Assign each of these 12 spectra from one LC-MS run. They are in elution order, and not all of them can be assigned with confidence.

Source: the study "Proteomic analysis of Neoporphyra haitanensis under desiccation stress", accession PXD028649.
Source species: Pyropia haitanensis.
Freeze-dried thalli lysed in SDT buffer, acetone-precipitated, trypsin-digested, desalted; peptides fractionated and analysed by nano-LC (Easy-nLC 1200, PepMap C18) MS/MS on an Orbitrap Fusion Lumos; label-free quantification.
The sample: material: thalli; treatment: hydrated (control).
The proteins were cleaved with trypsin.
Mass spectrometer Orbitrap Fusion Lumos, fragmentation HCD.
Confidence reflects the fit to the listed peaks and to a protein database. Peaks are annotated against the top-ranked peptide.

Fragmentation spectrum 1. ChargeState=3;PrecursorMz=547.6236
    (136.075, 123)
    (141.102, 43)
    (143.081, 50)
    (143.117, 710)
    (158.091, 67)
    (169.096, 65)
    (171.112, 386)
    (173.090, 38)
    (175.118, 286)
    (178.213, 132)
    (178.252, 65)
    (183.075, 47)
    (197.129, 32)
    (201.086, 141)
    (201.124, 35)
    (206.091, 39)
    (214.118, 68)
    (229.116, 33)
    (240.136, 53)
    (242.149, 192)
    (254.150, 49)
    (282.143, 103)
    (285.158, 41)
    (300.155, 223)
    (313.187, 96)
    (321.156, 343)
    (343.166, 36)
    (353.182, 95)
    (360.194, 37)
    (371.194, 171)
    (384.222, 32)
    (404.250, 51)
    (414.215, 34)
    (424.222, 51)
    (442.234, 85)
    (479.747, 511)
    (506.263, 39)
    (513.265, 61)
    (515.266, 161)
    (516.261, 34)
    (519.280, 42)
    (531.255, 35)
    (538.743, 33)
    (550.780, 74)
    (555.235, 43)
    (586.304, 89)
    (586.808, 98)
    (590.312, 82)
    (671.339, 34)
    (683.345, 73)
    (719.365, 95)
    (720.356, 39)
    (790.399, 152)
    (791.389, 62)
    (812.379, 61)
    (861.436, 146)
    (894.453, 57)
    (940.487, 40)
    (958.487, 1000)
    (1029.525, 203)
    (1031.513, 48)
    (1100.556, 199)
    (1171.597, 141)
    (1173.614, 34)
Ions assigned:
  958.487 y9
  143.117 a2
  479.747 y9(2+)
  171.112 b2
  175.118 y1
  300.155 b3
  242.149 internal-QL
  371.194 b4
  861.436 y8
  1171.597 y12
  201.086 internal-EA
  282.143 b3-H2O
  586.808 y12(2+)+i
  353.182 b4-H2O
  586.304 y12(2+)
  214.118 internal-VGG
  158.091 y1-NH3
  169.096 internal-AP
  254.150 internal-PVG
  183.075 internal-EA-H2O
  141.102 internal-AP-CO
  940.487 y9-H2O
  173.090 internal-TA
  197.129 internal-PV
Assignment: GLEAPVGGPETASGQLR as its M+2 isotope (confidence 90%)
Mods: none; Formula: C69H115N21O25; Backbone bonds with an ion: 7 of 16

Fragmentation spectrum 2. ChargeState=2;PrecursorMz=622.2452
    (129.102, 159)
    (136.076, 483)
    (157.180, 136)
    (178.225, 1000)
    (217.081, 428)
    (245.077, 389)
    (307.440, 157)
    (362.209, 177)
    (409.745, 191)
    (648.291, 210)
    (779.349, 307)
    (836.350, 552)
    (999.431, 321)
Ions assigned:
  836.350 y8
  136.076 Y immonium
  217.081 a2
  245.077 b2
  648.291 y6
  129.102 y1-H2O
Assignment: DEYGMDEDAAK (confidence 90%)
Mods: none; Formula: C50H74N12O23S; Backbone bonds with an ion: 3 of 10

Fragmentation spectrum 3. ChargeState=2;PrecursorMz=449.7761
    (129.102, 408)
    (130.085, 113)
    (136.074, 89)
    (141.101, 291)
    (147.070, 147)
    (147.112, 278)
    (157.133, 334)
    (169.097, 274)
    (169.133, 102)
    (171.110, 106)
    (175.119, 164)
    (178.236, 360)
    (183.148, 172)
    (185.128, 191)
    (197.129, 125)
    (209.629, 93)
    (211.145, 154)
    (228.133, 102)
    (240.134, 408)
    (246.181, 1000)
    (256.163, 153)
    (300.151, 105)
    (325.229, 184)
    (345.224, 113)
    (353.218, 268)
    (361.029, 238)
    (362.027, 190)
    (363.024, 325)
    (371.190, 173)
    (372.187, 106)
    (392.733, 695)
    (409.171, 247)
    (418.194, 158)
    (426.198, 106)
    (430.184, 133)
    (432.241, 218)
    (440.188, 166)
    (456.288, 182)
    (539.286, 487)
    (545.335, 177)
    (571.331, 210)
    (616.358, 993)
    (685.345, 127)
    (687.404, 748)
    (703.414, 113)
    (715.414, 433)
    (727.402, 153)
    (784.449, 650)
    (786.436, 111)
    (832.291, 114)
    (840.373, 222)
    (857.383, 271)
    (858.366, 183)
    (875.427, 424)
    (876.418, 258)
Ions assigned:
  246.181 y2
  616.358 y6
  687.404 y7
  392.733 y8(2+)
  784.449 y8
  240.134 internal-PAA
  129.102 y1-H2O
  147.112 y1
  353.218 b4
  432.241 y4
  545.335 y5
  371.190 internal-AIAD
  183.148 a2
  211.145 b2
  130.085 y1-NH3
Assignment: IPAAIADVK as its M+1 isotope (confidence 99%)
Mods: none; Formula: C41H72N10O12; Backbone bonds with an ion: 7 of 8

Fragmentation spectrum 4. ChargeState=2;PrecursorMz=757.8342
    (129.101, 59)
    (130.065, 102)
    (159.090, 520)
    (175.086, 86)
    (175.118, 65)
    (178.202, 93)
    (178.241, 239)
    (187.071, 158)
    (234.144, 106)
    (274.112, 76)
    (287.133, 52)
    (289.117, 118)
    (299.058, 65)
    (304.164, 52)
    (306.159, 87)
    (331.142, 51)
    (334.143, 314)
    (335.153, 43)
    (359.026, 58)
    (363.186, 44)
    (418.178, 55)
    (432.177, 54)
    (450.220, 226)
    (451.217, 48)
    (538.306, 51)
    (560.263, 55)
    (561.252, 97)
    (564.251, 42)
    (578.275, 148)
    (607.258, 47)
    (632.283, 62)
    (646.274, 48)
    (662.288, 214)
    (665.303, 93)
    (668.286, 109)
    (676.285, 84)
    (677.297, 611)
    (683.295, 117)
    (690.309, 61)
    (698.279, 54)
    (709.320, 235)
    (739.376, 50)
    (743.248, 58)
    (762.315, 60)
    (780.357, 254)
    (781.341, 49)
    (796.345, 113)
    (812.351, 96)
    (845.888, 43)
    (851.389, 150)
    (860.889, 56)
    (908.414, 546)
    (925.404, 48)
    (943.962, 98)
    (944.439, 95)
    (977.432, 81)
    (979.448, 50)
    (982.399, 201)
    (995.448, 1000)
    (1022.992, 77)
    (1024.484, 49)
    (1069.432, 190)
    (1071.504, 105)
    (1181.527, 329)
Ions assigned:
  995.448 y10
  908.414 y9
  159.090 W immonium
  1181.527 y11
  334.143 b3
  780.357 y7
  709.320 y6
  187.071 b2
  851.389 y8
  977.432 y10-H2O
  129.101 y1-H2O
  418.178 internal-AAM(ox)Q
  287.133 internal-SGAA
  331.142 internal-WSG
  607.258 b5
Assignment: DAFWSGAAM(ox)QSE(me)GK (confidence 85%)
Mods: oxidation on M9 and methylation on E12; Formula: C65H95N17O23S; Backbone bonds with an ion: 7 of 13

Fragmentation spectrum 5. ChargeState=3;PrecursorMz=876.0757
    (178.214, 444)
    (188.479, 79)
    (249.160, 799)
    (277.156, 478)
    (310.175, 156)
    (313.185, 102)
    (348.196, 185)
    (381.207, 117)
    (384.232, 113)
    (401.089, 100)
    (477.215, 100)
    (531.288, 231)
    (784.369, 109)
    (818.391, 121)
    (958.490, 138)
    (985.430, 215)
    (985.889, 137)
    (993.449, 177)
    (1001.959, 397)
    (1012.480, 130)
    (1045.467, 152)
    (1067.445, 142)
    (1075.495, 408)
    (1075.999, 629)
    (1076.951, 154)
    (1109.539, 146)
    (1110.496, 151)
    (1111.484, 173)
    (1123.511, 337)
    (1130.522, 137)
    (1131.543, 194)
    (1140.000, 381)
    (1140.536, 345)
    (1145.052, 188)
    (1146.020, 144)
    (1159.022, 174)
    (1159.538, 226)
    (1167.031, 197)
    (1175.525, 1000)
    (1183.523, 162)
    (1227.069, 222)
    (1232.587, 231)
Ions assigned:
  1175.525 y21(2+)
  249.160 a2
  1075.999 y19(2+)+i
  277.156 b2
  1075.495 y19(2+)
  1001.959 y18(2+)
  1140.000 y20(2+)
  1123.511 b20(2+)
  1167.031 y21-NH3(2+)
  348.196 b3
  993.449 y18-NH3(2+)
  1159.022 b21(2+)
  310.175 y2
  381.207 y3
  784.369 b14(2+)
Assignment: YLAEFSAEADRQDAAQQSLEAYK and a sodium ion in place of a proton (+21.982 Da), position not fixed by the fragments (confidence 40%)

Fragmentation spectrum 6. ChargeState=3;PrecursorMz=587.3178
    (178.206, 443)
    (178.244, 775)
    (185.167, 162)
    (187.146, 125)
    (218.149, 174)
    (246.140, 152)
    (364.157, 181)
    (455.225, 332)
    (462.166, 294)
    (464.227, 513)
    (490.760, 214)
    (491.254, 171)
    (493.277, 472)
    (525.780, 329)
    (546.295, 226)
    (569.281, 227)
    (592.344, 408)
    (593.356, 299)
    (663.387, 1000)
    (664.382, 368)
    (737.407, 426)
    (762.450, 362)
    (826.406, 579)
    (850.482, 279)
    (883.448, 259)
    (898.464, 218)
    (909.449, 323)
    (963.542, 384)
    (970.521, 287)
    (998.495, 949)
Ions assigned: none made
Assignment: unassigned

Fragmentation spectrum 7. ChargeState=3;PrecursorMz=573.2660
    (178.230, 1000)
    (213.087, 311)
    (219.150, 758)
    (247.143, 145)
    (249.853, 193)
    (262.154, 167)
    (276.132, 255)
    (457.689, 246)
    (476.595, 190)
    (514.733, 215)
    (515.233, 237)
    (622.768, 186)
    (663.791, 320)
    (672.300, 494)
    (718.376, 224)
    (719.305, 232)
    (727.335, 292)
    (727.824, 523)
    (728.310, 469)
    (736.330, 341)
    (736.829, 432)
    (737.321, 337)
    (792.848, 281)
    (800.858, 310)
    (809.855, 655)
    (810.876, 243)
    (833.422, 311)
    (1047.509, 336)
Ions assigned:
  219.150 a2
  809.855 y14(2+)
  727.824 y13-NH3(2+)
  672.300 y12(2+)
  736.829 y13(2+)+i
  736.330 y13(2+)
  663.791 y12-NH3(2+)
  800.858 y14-H2O(2+)
  727.335 y13-H2O(2+)
  515.233 y9(2+)+i
  514.733 y9(2+)
  622.768 y11(2+)
  247.143 b2
Assignment: VFQVTDGEIEMAVNK with a calcium ion in place of two protons (+37.947 Da) (unlocalised) (confidence 40%)

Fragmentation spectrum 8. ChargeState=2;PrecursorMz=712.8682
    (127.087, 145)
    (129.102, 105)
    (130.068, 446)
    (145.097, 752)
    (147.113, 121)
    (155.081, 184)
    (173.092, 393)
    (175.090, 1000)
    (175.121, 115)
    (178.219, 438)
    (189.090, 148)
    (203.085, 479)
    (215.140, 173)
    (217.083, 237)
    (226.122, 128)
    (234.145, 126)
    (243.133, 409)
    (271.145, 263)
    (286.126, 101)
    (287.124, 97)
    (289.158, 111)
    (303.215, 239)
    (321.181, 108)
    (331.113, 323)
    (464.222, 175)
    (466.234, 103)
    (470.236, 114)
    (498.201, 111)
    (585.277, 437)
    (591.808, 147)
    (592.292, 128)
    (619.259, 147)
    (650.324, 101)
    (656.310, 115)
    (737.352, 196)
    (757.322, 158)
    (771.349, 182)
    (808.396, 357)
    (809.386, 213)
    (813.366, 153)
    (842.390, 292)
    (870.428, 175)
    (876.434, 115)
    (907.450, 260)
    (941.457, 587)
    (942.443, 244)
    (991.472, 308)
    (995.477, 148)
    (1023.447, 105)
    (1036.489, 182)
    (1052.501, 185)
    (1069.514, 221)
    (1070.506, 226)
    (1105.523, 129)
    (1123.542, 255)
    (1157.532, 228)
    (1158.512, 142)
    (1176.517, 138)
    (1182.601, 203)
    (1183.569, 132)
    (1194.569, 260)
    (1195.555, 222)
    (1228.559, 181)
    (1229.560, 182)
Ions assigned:
  941.457 y9
  243.133 b2
  991.472 b9
  1069.514 y10
  1182.601 y11
  1052.501 y10-NH3
  870.428 y8
  215.140 a2
  757.322 y7
  591.808 y11(2+)
  234.145 y2
  147.113 y1
  876.434 b8
  321.181 y3
  129.102 y1-H2O
Assignment: LEIQAIADDISSK with a sodium ion in place of a proton (+21.982 Da) (unlocalised) (confidence 90%)

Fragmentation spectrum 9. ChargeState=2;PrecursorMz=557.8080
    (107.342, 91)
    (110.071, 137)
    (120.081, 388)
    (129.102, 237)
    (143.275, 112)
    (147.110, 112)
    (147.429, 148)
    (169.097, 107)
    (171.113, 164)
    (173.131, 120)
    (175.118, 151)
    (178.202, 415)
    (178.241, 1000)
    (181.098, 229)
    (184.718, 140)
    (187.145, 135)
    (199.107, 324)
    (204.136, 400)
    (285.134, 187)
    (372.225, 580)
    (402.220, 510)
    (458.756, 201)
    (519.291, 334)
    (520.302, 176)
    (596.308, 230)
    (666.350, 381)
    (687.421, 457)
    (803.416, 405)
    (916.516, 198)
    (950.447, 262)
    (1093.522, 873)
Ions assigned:
  372.225 y4
  402.220 y7(2+)
  803.416 y7
  204.136 y2
  120.081 F immonium
  666.350 y6
  519.291 y5
  199.107 b2
  129.102 y1-H2O
  596.308 b5
  181.098 b2-H2O
  458.756 y8(2+)
  916.516 y8
  285.134 internal-HF
  171.113 a2
  110.071 H immonium
  147.110 y1
  169.097 internal-PA
Assignment: PTIHFFPAGK (confidence 99%)
Mods: none; Formula: C55H79N13O12; Backbone bonds with an ion: 7 of 9; Peptide ends: one end was not made by the enzyme

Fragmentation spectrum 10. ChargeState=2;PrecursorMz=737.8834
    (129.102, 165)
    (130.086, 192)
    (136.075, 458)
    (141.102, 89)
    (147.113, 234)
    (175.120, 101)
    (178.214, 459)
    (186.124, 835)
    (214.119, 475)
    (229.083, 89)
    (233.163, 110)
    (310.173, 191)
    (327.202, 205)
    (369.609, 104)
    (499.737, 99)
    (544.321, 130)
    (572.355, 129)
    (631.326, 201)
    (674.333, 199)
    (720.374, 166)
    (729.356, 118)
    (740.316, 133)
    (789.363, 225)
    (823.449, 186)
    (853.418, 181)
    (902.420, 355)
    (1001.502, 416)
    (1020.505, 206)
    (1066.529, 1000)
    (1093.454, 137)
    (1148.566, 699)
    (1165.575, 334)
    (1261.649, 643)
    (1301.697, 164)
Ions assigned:
  1066.529 b10
  186.124 a2
  1148.566 y10
  1261.649 y11
  214.119 b2
  136.075 Y immonium
  1001.502 y9
  902.420 y8
  1165.575 b11
  147.113 y1
  327.202 b3
  631.326 y11(2+)
  130.086 y1-NH3
  310.173 y2
  823.449 b7
  129.102 y1-H2O
  729.356 precursor-NH3(2+)
Assignment: NVLFVIDGADVYK + a sodium ion in place of a proton (+21.982 Da) (site open) (confidence 90%)

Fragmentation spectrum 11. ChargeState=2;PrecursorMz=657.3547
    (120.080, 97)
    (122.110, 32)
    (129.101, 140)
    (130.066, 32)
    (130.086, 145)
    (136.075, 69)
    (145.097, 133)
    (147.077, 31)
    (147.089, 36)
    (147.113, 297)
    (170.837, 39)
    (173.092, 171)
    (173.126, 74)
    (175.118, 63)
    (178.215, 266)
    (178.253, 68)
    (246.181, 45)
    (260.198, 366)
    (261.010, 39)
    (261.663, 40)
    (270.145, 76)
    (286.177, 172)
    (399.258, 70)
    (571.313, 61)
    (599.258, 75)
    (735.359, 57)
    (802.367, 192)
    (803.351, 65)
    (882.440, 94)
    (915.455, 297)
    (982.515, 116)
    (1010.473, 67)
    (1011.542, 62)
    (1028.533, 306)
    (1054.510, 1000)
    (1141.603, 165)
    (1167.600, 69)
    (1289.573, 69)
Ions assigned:
  1054.510 b9
  260.198 y2
  1028.533 y8
  147.113 y1
  915.455 y7
  802.367 y6
  286.177 b3
  173.092 b2
  1141.603 y9
  130.086 y1-NH3
  129.101 y1-H2O
  145.097 a2
  120.080 F immonium
  399.258 b4
  1167.600 b10
  571.313 y9(2+)
Assignment: TALLIFEEDIK, carrying a sodium ion in place of a proton (+21.982 Da) at an undetermined site (confidence 90%)

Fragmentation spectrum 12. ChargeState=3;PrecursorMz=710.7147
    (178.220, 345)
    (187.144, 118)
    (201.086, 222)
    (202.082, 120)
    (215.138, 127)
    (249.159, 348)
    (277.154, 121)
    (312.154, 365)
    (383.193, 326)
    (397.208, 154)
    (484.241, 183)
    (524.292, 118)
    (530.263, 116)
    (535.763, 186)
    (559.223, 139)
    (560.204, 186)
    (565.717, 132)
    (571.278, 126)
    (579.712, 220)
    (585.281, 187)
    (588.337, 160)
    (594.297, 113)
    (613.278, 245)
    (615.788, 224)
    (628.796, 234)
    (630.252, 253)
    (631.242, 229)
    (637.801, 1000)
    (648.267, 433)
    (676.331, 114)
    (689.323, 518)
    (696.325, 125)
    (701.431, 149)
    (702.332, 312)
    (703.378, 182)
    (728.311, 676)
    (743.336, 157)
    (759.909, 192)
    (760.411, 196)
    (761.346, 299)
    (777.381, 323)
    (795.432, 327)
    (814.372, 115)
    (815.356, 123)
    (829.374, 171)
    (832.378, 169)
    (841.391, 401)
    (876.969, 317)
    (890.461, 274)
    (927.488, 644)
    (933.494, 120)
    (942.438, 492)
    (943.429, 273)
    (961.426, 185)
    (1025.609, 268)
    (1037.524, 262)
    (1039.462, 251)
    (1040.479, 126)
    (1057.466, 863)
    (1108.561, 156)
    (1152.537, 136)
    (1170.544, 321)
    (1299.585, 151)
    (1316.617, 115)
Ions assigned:
  927.488 y17(2+)
  249.159 a2
  795.432 y15(2+)
  876.969 y16(2+)
  1025.609 y9
  760.411 y14(2+)+i
  759.909 y14(2+)
  703.378 y13(2+)
  588.337 y5
  1299.585 b12-NH3
  701.431 y6
  277.154 b2
  1316.617 b12
  594.297 b5-H2O
Assignment: YLTYAIVSGDPNILSVNIR, carrying a sodium ion in place of a proton (+21.982 Da) at an undetermined site (confidence 90%)